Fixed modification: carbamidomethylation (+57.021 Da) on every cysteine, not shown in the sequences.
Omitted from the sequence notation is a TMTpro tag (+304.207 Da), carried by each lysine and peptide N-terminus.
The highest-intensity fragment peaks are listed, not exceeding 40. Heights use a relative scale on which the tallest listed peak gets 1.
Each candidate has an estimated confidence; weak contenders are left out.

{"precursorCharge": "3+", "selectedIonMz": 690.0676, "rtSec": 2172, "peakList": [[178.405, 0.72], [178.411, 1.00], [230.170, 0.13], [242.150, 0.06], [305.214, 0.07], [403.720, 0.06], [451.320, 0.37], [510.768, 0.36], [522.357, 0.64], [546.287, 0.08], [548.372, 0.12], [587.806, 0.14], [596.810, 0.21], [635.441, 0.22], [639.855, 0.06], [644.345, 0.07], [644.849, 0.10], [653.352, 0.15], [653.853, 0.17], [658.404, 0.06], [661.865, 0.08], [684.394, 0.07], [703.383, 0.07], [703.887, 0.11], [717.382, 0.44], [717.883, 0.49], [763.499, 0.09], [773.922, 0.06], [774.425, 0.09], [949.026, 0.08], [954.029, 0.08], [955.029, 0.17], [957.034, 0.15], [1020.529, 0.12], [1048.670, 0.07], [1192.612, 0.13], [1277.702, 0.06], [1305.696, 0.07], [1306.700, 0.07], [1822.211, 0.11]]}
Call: TRDEVDATLQIAK
Probability correct: 0.99
Other contenders: nothing close
Matched intensity: 60%; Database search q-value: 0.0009; Source protein: Sister chromatid cohesion protein DCC1 (DSCC1, Q9BVC3); Position in protein: 4-16; Taxon: Homo sapiens; Order not shown by the fragments: T1-E4, V5-D6
Peak assignments:
| m/z | ion |
|---|---|
| 522.36 | y2 |
| 717.88 | b10(2+) isotope |
| 717.38 | b10(2+) |
| 451.32 | y1 |
| 510.77 | b6(2+) |
| 635.44 | y3 |
| 596.81 | b8(2+) |
| 653.85 | b9(2+) isotope |
| 653.35 | b9(2+) |
| 587.81 | b8-H2O(2+) |
| 1192.61 | b8 |
| 1020.53 | b6 |
| 644.85 | b9-H2O(2+) isotope |
| 774.43 | b11(2+) isotope |
| 763.50 | y4 |
| 546.29 | b7(2+) |
| 644.35 | b9-H2O(2+) |
| 1306.70 | b9 isotope |
| 684.39 | precursor-NH3(3+) |
| 305.21 | tag ion |
| 1305.70 | b9 |
| 1048.67 | y7 |
| 242.15 | internal-LQ |
| 403.72 | b4(2+) |
| 1277.70 | a9 |
| 773.92 | b11(2+) |

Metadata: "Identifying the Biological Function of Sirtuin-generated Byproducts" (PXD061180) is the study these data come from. Sample from Homo sapiens. Recorded for this sample: strain: HCT116; material: cell lysate; extract: soluble fraction after 48-58 °C heat gradient; multiplexed treatments: water control, O-acetyl-ADP-ribose, ADP-ribose, nicotinamide, NAD, AMP (1 mM each). Protein cleavage by trypsin. Instrument = Orbitrap Fusion Lumos; fragmentation = HCD.